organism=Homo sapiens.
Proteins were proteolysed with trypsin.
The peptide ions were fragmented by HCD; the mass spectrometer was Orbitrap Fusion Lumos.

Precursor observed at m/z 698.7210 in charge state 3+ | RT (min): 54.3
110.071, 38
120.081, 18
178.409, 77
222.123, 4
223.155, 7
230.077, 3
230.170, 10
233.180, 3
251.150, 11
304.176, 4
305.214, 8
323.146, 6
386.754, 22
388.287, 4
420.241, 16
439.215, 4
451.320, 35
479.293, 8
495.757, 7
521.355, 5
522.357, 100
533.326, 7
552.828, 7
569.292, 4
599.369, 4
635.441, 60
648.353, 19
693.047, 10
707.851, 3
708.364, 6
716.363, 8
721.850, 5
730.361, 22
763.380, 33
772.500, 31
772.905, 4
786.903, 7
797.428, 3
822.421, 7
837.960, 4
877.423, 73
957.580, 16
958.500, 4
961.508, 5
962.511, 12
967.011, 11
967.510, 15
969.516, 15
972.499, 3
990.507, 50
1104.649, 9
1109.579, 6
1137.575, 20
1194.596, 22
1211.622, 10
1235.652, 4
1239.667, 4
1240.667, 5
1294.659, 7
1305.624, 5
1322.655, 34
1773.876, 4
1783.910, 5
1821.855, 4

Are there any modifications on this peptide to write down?
Yes. Mods: a TMTpro tag on the N-terminus and a TMTpro tag on K13.

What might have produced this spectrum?
- [TMTpro]-DLDDNLFGQHLAK[TMTpro], probability 0.99

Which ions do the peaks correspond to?
110.071 -> imm(H); 120.081 -> imm(F); 223.155 -> HL-CO internal; 230.077 -> DN internal; 251.150 -> HL internal; 305.214 -> whole tag; 323.146 -> GQH internal; 386.754 -> y4^2; 420.241 -> b1; 451.320 -> y1; 479.293 -> y6^2; 522.357 -> y2; 533.326 -> b2; 552.828 -> y7^2; 635.441 -> y3; 648.353 -> b3; 693.047 -> p-NH3^3; 721.850 -> b10-NH3^2; 730.361 -> b10^2; 763.380 -> b4; 772.500 -> y4; 772.905 -> y11-NH3^2; 786.903 -> b11^2; 822.421 -> b12^2; 837.960 -> y12^2; 877.423 -> b5; 957.580 -> y6; 962.511 -> a6; 972.499 -> b6-H2O; 990.507 -> b6; 1104.649 -> y7; 1109.579 -> a7; 1137.575 -> b7; 1194.596 -> b8; 1294.659 -> a9; 1305.624 -> b9-NH3; 1322.655 -> b9